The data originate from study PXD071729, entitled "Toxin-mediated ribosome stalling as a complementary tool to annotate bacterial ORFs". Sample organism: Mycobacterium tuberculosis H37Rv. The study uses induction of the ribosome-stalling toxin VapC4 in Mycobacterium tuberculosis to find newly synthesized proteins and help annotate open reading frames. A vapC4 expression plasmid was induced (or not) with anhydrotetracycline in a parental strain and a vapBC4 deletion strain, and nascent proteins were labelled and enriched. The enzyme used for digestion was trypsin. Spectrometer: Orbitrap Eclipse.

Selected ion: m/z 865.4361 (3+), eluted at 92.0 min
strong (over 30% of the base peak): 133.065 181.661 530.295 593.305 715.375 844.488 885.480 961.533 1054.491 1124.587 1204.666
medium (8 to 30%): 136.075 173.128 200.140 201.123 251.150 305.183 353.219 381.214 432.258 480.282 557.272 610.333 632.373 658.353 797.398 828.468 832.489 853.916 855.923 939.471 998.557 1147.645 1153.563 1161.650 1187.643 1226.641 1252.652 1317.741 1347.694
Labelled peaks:
251.150: b2
305.183: y3
530.295: y5
593.305: b5
658.353: y7
715.375: y8
885.480: y10
939.471: b8
998.557: y11
1054.491: b9
1153.563: b10
1226.641: y14
Sequences that fit:
1. HLQDVW[+3.9949]GVDVSGAGGNIGIGGAPQTGK, probability 85%
Modifications: oxidation to kynurenine on W6
Theoretical neutral mass: 2593.2885 Da
Precursor error: -0.8 ppm
Organism: Mycobacterium tuberculosis